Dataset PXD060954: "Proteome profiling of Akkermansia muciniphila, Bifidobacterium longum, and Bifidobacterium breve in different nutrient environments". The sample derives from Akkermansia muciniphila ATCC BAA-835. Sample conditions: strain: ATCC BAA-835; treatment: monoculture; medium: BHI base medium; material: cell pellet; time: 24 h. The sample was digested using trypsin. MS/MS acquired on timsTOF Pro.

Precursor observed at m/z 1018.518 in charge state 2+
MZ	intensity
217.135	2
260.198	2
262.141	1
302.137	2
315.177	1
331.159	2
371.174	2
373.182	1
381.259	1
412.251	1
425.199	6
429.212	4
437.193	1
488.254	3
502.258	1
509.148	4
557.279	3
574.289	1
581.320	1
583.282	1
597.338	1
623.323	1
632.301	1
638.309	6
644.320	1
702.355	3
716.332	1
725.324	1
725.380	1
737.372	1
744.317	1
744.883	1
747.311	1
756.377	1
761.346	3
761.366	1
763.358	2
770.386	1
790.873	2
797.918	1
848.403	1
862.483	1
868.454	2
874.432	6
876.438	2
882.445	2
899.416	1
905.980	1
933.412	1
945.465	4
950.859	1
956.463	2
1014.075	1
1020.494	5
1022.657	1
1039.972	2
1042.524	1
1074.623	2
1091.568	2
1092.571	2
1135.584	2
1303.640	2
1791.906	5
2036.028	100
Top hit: MLGSVSGEIAPGSLVNVYDK (confident, 99%)
Modified residues: none | Formula: C89H146N22O30S | Explained intensity: 66% | Protein's organism: Akkermansia muciniphila | Residues the ladder does not order: M1-L2, G3-V5, S6-G7, G12-L14, N16-V17, D19-K20
Ions assigned: 217.135 [a2], 262.141 [y2], 331.159 [int. GSVS], 371.174 [b4-H2O], 425.199 [y3], 488.254 [b5], 557.279 [b6-H2O], 632.301 [b7], 638.309 [y5], 737.372 [y6], 761.346 [b8], 874.432 [b9], 945.465 [b10], 1042.524 [b11], 1091.568 [y10], 1092.571 [y10 isotope], 1791.906 [y18], 2036.028 [prec]